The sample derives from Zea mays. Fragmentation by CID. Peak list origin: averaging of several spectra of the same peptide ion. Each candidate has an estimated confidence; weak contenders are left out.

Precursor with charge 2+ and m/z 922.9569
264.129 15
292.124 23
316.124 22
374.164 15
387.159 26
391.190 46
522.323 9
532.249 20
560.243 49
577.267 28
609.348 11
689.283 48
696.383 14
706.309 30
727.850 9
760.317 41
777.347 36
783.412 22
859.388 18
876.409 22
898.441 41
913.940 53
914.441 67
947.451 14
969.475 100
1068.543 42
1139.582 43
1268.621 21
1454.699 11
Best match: QYVWEAVADSSSYVIK
Probability: 99%
Other possibilities: none close
Modified residues: none
Chemical formula: C85H125N19O27
Cleavages seen: 11 of 15
Peak labels: [(264.129, "a(2)"), (292.124, "b(2)"), (316.124, "int WE"), (374.164, "b(3)-NH3"), (387.159, "int WEA"), (391.190, "b(3)"), (522.323, "y(4)"), (560.243, "b(4)-NH3"), (577.267, "b(4)"), (609.348, "y(5)"), (689.283, "b(5)-NH3"), (696.383, "y(6)"), (706.309, "b(5)"), (727.850, "y(13)++"), (760.317, "b(6)-NH3"), (777.347, "b(6)"), (783.412, "y(7)"), (859.388, "b(7)-NH3"), (876.409, "b(7)"), (898.441, "y(8)"), (913.940, "precursor-H2O++"), (914.441, "precursor-NH3++"), (947.451, "b(8)"), (969.475, "y(9)"), (1068.543, "y(10)"), (1139.582, "y(11)"), (1268.621, "y(12)"), (1454.699, "y(13)")]